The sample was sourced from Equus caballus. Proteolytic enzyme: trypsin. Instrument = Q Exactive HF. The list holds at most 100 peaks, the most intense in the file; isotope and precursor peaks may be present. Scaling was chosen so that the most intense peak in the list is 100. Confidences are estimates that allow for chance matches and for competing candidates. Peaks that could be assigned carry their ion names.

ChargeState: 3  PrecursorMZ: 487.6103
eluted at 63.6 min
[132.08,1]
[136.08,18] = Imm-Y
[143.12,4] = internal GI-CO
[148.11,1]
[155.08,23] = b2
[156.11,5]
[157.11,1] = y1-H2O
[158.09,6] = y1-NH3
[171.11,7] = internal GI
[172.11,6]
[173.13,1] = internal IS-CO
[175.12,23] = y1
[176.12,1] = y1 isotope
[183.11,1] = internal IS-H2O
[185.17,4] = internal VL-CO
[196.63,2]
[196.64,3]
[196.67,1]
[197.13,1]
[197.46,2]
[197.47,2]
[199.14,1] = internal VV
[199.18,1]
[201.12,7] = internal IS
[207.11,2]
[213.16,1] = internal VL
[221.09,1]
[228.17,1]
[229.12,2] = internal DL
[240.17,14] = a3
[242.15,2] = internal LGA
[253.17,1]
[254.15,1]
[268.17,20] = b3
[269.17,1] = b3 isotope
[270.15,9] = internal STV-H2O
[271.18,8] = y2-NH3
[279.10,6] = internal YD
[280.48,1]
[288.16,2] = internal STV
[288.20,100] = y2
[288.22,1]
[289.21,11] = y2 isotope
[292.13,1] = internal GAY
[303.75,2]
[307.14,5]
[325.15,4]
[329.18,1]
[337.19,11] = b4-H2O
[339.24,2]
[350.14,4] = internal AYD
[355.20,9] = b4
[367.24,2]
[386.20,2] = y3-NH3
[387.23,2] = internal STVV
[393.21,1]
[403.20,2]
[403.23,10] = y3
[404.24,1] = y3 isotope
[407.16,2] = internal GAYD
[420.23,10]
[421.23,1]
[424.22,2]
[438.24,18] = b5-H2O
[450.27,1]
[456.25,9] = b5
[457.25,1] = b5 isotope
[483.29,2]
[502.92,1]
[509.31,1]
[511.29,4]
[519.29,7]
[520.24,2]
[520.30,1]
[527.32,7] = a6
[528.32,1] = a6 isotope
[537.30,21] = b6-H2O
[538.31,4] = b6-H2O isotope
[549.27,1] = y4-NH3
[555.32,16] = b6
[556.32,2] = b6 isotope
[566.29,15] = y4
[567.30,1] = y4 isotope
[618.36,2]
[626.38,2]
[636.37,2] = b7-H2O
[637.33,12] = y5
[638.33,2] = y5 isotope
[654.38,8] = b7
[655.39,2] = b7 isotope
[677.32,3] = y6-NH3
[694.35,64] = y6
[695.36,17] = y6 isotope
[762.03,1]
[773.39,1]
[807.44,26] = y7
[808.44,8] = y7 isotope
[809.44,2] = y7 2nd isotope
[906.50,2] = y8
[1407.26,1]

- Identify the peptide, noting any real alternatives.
  PGISTVVLGAYDLR
Reliability: high

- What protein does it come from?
  Azurocidin (AZU1, A0A3Q2HZX9), residues 74 to 87.

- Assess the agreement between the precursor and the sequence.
  We calculate m/z 487.6084, so the error is +3.8 ppm.

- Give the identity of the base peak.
  Assignment for m/z 288.20: y2, i.e. the last 2 residues (LR), charge 1+.